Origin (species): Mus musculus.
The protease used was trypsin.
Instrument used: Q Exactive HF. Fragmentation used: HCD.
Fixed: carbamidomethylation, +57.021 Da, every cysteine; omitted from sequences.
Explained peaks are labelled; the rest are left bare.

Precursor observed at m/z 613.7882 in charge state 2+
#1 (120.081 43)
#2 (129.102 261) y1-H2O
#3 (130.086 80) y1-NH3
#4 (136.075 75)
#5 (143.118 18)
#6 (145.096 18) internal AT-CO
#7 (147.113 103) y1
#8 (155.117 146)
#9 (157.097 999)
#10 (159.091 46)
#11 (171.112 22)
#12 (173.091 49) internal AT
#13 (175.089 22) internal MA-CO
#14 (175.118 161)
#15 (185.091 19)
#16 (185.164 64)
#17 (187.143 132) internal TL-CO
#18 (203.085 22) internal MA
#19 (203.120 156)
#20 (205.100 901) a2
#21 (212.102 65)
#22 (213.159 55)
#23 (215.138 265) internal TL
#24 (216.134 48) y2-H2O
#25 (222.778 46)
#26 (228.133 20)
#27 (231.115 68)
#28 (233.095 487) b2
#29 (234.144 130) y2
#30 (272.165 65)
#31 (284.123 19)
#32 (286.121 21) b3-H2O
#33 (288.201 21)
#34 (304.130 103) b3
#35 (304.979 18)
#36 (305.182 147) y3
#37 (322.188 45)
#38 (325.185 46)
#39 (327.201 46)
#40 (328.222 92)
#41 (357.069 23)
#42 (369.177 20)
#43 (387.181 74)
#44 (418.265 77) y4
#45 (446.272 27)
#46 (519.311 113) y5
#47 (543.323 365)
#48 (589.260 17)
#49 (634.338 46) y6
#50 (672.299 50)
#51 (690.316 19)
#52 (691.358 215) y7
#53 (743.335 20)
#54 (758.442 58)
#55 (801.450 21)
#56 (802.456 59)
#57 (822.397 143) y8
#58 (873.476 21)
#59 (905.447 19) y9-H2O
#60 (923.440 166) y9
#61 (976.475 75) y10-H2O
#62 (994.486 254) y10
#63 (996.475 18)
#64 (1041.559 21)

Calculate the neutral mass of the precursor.
That works out to 1225.562 Da: (m/z − 1.00728) × 2.

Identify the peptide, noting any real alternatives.
TMATMGDTLASK
Estimated confidence: 99%
Alternative assignments: nothing close